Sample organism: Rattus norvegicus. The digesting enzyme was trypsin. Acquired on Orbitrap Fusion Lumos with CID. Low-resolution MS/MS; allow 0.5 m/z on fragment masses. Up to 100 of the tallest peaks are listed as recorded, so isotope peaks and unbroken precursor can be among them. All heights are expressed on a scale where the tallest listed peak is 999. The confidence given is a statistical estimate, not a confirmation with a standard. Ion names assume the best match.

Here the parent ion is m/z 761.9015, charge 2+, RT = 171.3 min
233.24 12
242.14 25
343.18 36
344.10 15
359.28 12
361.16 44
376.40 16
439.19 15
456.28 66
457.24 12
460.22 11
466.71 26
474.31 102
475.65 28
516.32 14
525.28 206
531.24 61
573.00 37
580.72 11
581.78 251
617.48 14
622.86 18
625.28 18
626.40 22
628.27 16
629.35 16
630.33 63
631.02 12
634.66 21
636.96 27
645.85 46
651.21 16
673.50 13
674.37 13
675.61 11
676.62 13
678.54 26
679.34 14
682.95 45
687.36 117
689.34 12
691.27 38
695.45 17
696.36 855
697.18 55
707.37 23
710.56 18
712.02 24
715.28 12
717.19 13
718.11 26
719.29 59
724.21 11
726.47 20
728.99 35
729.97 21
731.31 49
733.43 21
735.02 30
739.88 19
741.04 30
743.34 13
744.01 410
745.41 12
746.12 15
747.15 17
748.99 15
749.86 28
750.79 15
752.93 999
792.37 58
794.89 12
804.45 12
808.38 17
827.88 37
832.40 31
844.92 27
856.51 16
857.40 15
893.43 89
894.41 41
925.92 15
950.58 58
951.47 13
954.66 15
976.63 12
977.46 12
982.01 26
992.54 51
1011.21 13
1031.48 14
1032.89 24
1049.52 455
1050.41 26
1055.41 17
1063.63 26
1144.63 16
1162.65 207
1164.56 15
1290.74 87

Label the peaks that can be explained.
- 361.16: y3 +QTL
- 474.31: y4 +L
- 630.33: y6 +GV
- 731.31: y7 +T
- 832.40: y8 +T
- 992.54: y9 +C(+57.02)
- 1063.63: y10 +A
- 531.24: b3 +(+229.16)-ETA
- 691.27: b4 +C(+57.02)
- 792.37: b5 +T
- 893.43: b6 +T
- 950.58: b7 +G
- 1049.52: b8 +V
- 1162.65: b9 +L
- 1290.74: b10 +Q
- 343.18: y3-H2O
- 456.28: y4-H2O
- 752.93: precursor-H2O++
- 894.41: b6 isotope
- 951.47: b7 isotope
- 1050.41: b8 isotope

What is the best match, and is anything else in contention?
- (+229.16)-ETAC(+57.02)TTGVLQTL, secure